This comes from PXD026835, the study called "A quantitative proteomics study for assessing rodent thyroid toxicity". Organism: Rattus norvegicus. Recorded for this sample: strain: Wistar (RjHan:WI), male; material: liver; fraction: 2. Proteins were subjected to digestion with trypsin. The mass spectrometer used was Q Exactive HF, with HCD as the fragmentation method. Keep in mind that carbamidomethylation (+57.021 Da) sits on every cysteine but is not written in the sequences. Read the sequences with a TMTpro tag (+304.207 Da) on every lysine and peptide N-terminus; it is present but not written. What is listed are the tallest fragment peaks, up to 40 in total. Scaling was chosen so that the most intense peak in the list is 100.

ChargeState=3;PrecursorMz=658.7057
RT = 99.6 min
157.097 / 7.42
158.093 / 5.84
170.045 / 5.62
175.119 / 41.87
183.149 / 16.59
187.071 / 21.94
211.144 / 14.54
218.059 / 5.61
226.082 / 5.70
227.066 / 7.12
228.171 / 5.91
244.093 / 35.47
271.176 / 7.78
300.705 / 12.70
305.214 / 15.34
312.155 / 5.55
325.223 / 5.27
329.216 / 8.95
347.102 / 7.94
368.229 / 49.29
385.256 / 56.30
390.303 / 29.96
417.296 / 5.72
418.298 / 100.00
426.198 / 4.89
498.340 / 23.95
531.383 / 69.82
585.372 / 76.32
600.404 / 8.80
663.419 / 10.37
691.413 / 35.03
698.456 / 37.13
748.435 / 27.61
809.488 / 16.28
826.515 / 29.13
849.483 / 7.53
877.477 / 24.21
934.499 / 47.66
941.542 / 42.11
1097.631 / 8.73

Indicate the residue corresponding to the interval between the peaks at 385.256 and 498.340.
Spacing 113.084 -> leucine or isoleucine (L/I), residue mass 113.084.

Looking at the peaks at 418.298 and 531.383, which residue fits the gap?
That is a gap of 113.085, so it matches leucine or isoleucine (L/I) (residue mass 113.084).

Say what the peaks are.
175.119: y1 +R
385.256: y3 +PL
498.340: y4 +L
585.372: y5 +S
698.456: y6 +L
826.515: y7 +Q
941.542: y8 +D
1097.631: y10 +GV
418.298: b1 +I
531.383: b2 +L
691.413: b3 +C
748.435: b4 +G
877.477: b5 +E
934.499: b6 +G
158.093: y1-17
271.176: y2-17
368.229: y3-17
809.488: y7-17
390.303: a1
663.419: a3
849.483: a5
157.097: internal GV
183.149: internal LP-28
187.071: internal GE
211.144: internal LP
218.059: internal CG
244.093: internal DQ
347.102: internal CGE
305.214: tag ion

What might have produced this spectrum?
ILCGEGVDQLSLPLR
ID confidence: 99%

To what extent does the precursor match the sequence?
The calculated m/z comes out at 658.7053, for an error of +0.6 ppm.

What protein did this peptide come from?
2-aminomuconic semialdehyde dehydrogenase (Aldh8a1, D3ZXY4), residues 352 to 366.